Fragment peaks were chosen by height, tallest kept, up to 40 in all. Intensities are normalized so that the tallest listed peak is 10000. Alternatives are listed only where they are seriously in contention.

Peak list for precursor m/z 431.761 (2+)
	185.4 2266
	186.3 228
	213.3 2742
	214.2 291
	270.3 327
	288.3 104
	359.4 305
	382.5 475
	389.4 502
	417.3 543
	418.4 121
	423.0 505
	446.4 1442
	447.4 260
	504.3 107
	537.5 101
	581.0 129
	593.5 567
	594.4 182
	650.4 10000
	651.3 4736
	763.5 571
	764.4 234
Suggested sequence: VLGFSALR
Reliability: 99%
Other candidates: none found
Modifications: none
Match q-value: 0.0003
Observed mass: 861.507 Da
Peak identities: 185.4 [a_2] | 213.3 [b_2] | 288.3 [y_2] | 359.4 [y_3] | 382.5 [y_7++] | 389.4 [a_4] | 417.3 [b_4] | 418.4 [b_4 iso1] | 423.0 [parent-H2O++] | 446.4 [y_4] | 447.4 [y_4 iso1] | 504.3 [b_5] | 593.5 [y_5] | 594.4 [y_5 iso1] | 650.4 [y_6] | 651.3 [y_6 iso1] | 763.5 [y_7] | 764.4 [y_7 iso1]

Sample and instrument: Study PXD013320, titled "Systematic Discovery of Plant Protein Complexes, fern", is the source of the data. In terms of species, the sample is from Ceratopteris richardii. The sample: run type: fraction series; material: frond extract; extract: native extract, size exclusion chromatography. Enzymatic digestion was performed using trypsin. Recorded on Orbitrap Fusion. MS2 resolution: low (0.5 m/z tolerance).